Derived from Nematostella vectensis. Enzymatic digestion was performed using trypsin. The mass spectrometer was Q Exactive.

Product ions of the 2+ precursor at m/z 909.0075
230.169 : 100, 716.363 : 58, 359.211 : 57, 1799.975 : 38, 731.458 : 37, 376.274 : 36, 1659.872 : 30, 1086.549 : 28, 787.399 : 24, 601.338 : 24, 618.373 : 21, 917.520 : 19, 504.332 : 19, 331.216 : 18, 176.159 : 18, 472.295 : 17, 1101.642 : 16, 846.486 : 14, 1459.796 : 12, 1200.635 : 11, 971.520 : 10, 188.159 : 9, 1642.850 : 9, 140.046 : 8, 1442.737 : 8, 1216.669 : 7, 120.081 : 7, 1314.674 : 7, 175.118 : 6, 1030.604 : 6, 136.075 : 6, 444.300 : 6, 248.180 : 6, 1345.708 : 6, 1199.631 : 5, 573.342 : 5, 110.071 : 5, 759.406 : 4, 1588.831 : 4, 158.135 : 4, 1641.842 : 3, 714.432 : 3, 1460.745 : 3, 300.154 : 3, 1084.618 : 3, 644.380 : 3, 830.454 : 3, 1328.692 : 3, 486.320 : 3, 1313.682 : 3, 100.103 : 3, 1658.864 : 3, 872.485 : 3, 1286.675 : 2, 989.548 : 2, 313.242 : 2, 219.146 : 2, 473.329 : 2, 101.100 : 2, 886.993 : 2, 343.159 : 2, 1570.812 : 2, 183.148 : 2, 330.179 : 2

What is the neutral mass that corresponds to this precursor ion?
Mass (neutral) 1816.000 Da, computed as (m/z − 1.00728) × 2.

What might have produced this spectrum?
[TMT6plex]-ELEDALADLNQK[TMT6plex], 99%

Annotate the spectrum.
{"230.169": "whole tag", "300.154": "internal DAL", "331.216": "a1", "343.159": "internal DLN", "359.211": "b1", "376.274": "y1", "444.300": "a2", "472.295": "b2", "486.320": "y2-H2O", "504.332": "y2", "573.342": "a3", "601.338": "b3", "618.373": "y3", "714.432": "y4-NH3", "716.363": "b4", "731.458": "y4", "759.406": "a5", "787.399": "b5", "846.486": "y5", "917.520": "y6", "971.520": "b7", "1030.604": "y7", "1084.618": "y8-NH3", "1086.549": "b8", "1101.642": "y8", "1199.631": "b9", "1216.669": "y9", "1313.682": "b10", "1328.692": "y10-NH3", "1345.708": "y10"}

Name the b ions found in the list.
b1, b2, b3, b4, b5, b7, b8, b9 and b10.